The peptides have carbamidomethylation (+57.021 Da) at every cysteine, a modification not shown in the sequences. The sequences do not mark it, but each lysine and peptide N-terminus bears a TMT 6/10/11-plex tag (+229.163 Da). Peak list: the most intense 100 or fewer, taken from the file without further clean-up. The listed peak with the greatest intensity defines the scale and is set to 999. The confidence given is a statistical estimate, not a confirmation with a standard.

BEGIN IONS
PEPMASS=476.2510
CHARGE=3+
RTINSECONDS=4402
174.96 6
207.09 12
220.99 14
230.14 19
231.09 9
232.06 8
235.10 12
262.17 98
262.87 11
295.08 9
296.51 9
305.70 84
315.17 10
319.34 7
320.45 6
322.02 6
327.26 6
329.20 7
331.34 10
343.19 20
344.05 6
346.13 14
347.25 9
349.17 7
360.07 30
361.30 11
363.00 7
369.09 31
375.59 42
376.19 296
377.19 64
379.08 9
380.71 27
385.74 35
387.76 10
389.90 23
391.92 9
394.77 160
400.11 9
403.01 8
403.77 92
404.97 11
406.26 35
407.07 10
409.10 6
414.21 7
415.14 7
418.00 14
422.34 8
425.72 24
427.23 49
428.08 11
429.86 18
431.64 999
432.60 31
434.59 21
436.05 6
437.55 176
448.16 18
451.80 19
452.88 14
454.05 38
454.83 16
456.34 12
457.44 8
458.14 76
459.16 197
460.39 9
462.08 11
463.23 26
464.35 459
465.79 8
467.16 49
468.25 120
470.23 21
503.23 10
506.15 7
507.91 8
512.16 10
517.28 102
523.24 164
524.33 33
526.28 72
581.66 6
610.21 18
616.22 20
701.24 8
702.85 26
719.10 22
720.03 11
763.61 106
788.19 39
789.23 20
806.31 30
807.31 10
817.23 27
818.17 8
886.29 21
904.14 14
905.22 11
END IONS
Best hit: YIS(+79.97)GSSFK
Confidence in the match: 0.70
Other possibilities: YISGS(+79.97)SFK (confidence 0.20)
Positional isomers that this scan does not fully resolve.
Protein: Estradiol 17 beta-dehydrogenase 5 (Akr1c6, P70694)
Measured neutral mass: 1425.731 Da
Interpreted peaks (top candidate): y2^2+ = 262.17 | y3^2+ = 305.70 | y1 = 376.19 | y1 isotope = 377.19 | b6-H3PO4^2+ = 403.77 | b7-H2O^2+ = 517.28 | y2 = 523.24 | y2 isotope = 524.33 | b7^2+ = 526.28 | b6-H3PO4 = 806.31 | b6-H3PO4 isotope = 807.31 | b5 = 817.23 | b5 isotope = 818.17

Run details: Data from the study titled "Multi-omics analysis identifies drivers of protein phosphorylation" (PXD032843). Organism(s): Mus musculus. Sample details: strain: Collaborative Cross strains (mixed in multiplex); material: liver; treatment: fasted 6 hours; extract: Fe-NTA phosphopeptide enrichment; multiplexed samples: male and female mice of 58 Collaborative Cross strains plus pooled reference. The proteins underwent trypsin digestion. Ions fragmented via CID. Expect fragment mass errors of up to 0.5 m/z.